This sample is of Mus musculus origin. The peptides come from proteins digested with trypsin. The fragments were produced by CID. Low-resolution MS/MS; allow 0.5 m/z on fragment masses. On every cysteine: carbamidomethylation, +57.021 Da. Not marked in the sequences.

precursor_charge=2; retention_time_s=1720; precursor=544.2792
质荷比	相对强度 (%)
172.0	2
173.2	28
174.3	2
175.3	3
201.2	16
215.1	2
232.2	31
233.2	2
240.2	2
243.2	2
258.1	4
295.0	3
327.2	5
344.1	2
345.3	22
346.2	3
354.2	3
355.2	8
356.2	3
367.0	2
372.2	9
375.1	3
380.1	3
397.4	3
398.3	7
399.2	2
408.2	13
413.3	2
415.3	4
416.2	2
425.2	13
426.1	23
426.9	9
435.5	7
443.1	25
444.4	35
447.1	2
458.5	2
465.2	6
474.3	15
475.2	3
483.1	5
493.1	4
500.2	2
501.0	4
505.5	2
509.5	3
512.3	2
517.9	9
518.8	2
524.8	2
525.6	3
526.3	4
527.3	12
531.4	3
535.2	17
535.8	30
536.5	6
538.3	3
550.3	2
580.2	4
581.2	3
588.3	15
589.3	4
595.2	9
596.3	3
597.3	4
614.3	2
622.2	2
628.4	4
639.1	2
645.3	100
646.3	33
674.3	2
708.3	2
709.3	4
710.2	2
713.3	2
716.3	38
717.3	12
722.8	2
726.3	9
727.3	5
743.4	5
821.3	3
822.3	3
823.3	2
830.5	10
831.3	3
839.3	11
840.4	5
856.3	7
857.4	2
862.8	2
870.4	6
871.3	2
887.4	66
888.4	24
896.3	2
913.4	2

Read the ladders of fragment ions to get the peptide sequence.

Precursor neutral mass is 1086.544 Da (m/z 544.2792, charge state 2+).

y series read C-terminus first; origin at water plus a proton (19.018):
y2 232.2: +213.2 = possibly G + R, or N + V
y3 345.3: +113.1 = L/I
y4 474.3: +129.0 = E
y5 588.3: +114.0 = N
y6 645.3: +57.0 = G
y7 716.3: +71.0 = A
y8 830.5: +114.2 = N
y9 887.4: +56.9 = G
Gap from the last y ion to MH+: 200.2 = possibly A + E, or L/I + S, or T + V

b series from the N-terminal end, starting value H+ (1.007):
b2 201.2: +200.2 = possibly A + E, or L/I + S, or T + V
b3 258.1: +56.9 = G
b4 372.2: +114.1 = N
b5 443.1: +70.9 = A
b7 614.3: +171.2 = possibly G + N
b8 743.4: +129.1 = E
From the final b ion to the whole peptide (MH+ minus water): 326.1 = maybe Y + Y

These steps get as far as [200.2]GNAGNEL[213.2], leaving the gaps open. L is written for L/I.

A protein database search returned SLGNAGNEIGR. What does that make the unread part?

SL weighs 200.116, for the gap of 200.2.
GR weighs 213.123, for the gap of 213.2.
Peptide mass: 1086.542 Da (calculated).

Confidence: near certain
Ion assignments: 173.2 = a2 | 201.2 = b2 | 232.2 = y2 | 258.1 = b3 | 345.3 = y3 | 354.2 = b4-18 | 355.2 = b4-17 | 356.2 = b4-17 iso1 | 372.2 = b4 | 415.3 = a5 | 425.2 = b5-18 | 426.1 = b5-17 | 426.9 = b5-17 iso1 | 443.1 = b5 | 444.4 = y9^2 | 474.3 = y4 | 475.2 = y4 iso1 | 483.1 = b6-17 | 535.2 = p-18^2 | 588.3 = y5 | 589.3 = y5 iso1 | 597.3 = b7-17 | 614.3 = b7 | 645.3 = y6 | 646.3 = y6 iso1 | 716.3 = y7 | 717.3 = y7 iso1 | 726.3 = b8-17 | 727.3 = b8-17 iso1 | 743.4 = b8 | 830.5 = y8 | 831.3 = y8 iso1 | 839.3 = b9-17 | 840.4 = b9-17 iso1 | 870.4 = y9-17 | 871.3 = y9-17 iso1 | 887.4 = y9 | 888.4 = y9 iso1